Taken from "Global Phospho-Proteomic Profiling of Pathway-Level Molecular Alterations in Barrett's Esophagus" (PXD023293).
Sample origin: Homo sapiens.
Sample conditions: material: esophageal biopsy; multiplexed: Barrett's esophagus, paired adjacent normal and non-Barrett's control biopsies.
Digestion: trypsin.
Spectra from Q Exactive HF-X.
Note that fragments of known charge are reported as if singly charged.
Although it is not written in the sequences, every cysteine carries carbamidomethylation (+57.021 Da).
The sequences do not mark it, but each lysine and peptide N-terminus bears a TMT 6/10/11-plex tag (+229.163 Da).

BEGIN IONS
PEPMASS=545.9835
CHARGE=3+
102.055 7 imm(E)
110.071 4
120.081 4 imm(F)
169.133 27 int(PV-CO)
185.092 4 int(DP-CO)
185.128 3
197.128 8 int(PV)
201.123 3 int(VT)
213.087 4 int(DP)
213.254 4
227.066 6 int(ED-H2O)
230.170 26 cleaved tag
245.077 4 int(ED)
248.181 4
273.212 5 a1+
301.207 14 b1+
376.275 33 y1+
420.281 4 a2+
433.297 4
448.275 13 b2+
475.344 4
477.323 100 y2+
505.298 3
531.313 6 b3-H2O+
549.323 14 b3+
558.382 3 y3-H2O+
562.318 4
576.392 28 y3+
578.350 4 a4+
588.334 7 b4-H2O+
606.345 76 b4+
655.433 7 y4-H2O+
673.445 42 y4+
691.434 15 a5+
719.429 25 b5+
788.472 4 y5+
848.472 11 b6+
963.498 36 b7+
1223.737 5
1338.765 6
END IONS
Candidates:
#1 AFTGIEDPVTK	99%
Mods: only the fixed ones
Chemical formula: C69[13C]8H124N14[15N]2O22
Theoretical neutral mass: 1634.9285 Da
Mass error: +0.1 ppm
Intensity explained: 93%
Bond coverage: 10 of 10
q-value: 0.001